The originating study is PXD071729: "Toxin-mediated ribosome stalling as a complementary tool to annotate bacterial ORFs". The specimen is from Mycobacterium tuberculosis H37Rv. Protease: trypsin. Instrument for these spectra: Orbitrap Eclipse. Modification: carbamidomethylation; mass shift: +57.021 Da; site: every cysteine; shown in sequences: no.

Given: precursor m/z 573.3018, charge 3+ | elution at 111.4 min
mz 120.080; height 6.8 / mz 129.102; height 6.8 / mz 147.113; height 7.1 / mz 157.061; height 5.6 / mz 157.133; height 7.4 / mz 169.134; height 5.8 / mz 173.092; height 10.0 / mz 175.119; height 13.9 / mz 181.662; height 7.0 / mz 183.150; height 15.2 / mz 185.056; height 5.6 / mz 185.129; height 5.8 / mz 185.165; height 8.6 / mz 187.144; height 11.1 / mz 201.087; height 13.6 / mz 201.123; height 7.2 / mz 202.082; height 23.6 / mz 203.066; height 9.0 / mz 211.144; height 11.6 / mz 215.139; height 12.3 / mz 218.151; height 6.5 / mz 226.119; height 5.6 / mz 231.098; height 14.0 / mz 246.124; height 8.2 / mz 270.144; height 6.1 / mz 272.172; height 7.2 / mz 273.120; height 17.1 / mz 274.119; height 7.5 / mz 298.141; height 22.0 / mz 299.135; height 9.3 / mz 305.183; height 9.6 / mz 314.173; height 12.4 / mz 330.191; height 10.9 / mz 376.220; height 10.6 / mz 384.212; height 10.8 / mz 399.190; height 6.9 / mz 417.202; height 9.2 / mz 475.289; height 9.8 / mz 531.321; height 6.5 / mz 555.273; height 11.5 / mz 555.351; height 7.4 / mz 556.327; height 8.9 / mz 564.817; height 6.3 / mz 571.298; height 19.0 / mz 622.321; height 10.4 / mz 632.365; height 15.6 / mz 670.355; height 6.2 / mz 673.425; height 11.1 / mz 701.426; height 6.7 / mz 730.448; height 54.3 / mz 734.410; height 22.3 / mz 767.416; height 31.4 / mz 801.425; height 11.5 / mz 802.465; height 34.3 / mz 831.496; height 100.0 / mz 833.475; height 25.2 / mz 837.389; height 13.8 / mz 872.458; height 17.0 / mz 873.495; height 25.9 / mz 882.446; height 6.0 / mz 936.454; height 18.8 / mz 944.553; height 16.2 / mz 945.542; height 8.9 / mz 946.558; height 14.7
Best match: TEVPAGPLADPVNGQPR [firm, 99%]
Modified residues: none
Theoretical neutral mass: 1716.8795 Da
Precursor mass error: +2.4 ppm
Explained intensity: 15%
Backbone bonds with an ion: 7 of 16
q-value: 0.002
Order taken from the database: T1-E2, V3-G6, P7-A9, P11-V12, N13-Q15
Assignments: 175.119: y_1 +R, 272.172: y_2 +P, 571.298: y_5 +NGQ, 767.416: y_7 +PV, 384.212: y_7 2+, 882.446: y_8 +D, 231.098: b_2 +TE, 555.273: b_6, 936.454: y_9-NH3